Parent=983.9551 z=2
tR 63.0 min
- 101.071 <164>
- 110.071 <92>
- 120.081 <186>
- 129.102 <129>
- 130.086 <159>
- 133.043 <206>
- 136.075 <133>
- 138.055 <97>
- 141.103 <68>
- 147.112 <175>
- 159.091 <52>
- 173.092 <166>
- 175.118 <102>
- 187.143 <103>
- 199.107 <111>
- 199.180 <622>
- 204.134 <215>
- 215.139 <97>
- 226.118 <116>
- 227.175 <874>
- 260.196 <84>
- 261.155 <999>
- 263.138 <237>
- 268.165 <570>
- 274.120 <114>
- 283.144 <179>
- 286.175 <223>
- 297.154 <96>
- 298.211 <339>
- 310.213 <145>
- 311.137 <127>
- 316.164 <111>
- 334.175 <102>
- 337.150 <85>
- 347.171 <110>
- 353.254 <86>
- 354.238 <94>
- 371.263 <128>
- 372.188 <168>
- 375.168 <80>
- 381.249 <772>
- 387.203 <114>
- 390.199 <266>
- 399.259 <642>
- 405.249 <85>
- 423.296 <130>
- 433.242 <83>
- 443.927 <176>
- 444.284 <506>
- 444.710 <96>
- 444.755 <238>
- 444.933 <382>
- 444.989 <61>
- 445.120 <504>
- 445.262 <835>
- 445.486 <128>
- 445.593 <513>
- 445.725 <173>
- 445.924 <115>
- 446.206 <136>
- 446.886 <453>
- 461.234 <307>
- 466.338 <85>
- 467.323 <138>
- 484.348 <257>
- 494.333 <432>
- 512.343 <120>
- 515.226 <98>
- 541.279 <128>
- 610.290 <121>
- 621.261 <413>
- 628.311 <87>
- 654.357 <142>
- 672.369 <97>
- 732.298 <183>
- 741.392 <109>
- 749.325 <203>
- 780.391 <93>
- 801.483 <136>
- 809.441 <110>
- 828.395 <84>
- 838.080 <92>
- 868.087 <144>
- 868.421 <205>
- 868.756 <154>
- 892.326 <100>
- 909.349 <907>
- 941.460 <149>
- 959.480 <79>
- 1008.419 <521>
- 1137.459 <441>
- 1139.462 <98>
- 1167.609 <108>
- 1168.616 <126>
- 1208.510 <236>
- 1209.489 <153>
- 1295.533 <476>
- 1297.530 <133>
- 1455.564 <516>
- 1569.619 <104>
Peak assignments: 147.112: y1 +K | 204.134: y2 +G | 390.199: y3 +E(cam) | 461.234: y4 +A | 621.261: y5 +C(cam) | 749.325: y6 +Q | 909.349: y7 +C(cam) | 1008.419: y8 +V | 1137.459: y9 +E | 1208.510: y10 +A | 1295.533: y11 +S | 1455.564: y12 +C(cam) | 227.175: b2 +LL | 298.211: b3 +A | 399.259: b4 +T | 512.343: b5 +L | 672.369: b6 +C(cam) | 959.480: b9 +SAE | 129.102: y1-H2O | 130.086: y1-NH3 | 372.188: y3-H2O | 732.298: y6-NH3 | 892.326: y7-NH3 | 381.249: b4-H2O | 494.333: b5-H2O | 654.357: b6-H2O | 741.392: b7-H2O | 941.460: b9-H2O | 199.180: a2 | 371.263: a4 | 484.348: a5 | 173.092: AT internal | 187.143: TL-CO internal | 215.139: TL internal | 268.165: LAT-H2O internal | 274.120: LC(cam) internal | 286.175: LAT internal | 375.168: TLC(cam) internal | 446.206: ATLC(cam) internal | 101.071: imm(Q) | 133.043: imm(C(cam))
Proposed peptide: LLATLC(cam)SAEVC(cam)QC(cam)AE(cam)GK - 0.70
Observed mass: 1965.896 Da

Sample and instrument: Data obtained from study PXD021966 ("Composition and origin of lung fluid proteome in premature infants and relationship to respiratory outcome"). The sample comes from Homo sapiens. The sample: material: blood plasma; clinical group: intubated premature infant with lung injury. Digestion enzyme: trypsin. The mass spectrometer used was Q Exactive, with HCD as the fragmentation method.